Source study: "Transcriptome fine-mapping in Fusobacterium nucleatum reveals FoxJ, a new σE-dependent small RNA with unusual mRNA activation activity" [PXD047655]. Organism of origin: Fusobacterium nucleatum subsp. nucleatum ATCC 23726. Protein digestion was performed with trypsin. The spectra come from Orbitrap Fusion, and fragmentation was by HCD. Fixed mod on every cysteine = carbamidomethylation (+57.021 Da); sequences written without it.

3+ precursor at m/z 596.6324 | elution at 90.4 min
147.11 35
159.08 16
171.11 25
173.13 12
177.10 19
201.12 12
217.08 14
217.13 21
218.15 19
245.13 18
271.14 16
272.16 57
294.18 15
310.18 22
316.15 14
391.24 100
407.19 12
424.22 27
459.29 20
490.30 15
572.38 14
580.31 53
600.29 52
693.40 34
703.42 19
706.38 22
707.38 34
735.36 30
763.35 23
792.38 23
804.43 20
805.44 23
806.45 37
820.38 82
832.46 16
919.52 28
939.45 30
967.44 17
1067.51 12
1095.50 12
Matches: {"REAWGYGFQLGVNYK": 0.99}
PTMs: none | Elemental formula: C84H118N22O22 | Monoisotopic mass: 1786.8791 Da | Matched intensity: 47% | Cleavages seen: 9 of 14 | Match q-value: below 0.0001 | From protein: Outer membrane protein transport protein, Ompp1/FadL/TodX family (HMPREF0397_0080, D5RA45) | Organism: Fusobacterium nucleatum | Measured neutral mass: 1786.875 Da | Stretches of unproven order: R1-G5, G11-V12
Peak assignments: 820.38 is b7+; 580.31 is y5+; 600.29 is b5+; 147.11 is y1+; 693.40 is y6+; 735.36 is a6+; 939.45 is a8+; 424.22 is y3+; 763.35 is b6+; 792.38 is a7+; 310.18 is y2+; 804.43 is y7-NH3+; 967.44 is b8+; 271.14 is int GVN; 1095.50 is b9+; 1067.51 is a9+; 407.19 is y3-NH3+
Probably co-isolated: TGILVSEVPFK [z=2] - 159.08 is b2+; 272.16 is b3+; 294.18 is y2+; 391.24 is y3+; 490.30 is y4+; 706.38 is y6+; 805.44 is y7+